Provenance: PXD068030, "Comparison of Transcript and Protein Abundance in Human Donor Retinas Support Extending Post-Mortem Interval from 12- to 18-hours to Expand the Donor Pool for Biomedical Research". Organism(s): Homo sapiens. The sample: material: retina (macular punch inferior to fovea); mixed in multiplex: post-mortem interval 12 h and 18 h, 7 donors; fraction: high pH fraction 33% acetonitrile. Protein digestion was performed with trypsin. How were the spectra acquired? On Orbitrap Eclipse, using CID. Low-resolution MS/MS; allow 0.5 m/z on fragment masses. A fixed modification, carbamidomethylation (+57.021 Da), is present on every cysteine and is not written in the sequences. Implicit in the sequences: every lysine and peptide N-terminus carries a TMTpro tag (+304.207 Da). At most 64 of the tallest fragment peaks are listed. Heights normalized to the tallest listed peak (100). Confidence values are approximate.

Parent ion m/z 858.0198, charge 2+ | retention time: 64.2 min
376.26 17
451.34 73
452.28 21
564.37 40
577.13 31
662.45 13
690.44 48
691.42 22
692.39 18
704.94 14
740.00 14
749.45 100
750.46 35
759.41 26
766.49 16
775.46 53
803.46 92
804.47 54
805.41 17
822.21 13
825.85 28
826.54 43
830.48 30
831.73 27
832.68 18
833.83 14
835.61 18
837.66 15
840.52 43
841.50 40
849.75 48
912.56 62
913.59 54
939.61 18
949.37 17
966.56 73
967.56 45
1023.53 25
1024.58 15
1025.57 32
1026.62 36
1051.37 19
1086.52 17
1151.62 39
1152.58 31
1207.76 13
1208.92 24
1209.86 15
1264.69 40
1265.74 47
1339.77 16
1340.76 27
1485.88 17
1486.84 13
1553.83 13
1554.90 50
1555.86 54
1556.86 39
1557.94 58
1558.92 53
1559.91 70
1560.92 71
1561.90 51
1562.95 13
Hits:
  ASNLLYGQLK (confidence 99%)
Calculated mass: 1714.0275 Da
Mass error: -1.4 ppm
Intensity explained: 40%
Backbone bonds with an ion: 7 of 9
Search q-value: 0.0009
Measured neutral mass: 1714.025 Da
Peaks accounted for:
  376.26 b1
  451.34 y1
  452.28 y1 M+1
  564.37 y2
  662.45 a4
  690.44 b4
  691.42 b4 M+1
  749.45 y4
  750.46 y4 M+1
  803.46 b5
  804.47 b5 M+1
  912.56 y5
  966.56 b6
  967.56 b6 M+1
  1023.53 b7
  1024.58 b7 M+1
  1025.57 y6
  1151.62 b8
  1152.58 b8 M+1
  1264.69 b9
  1339.77 y9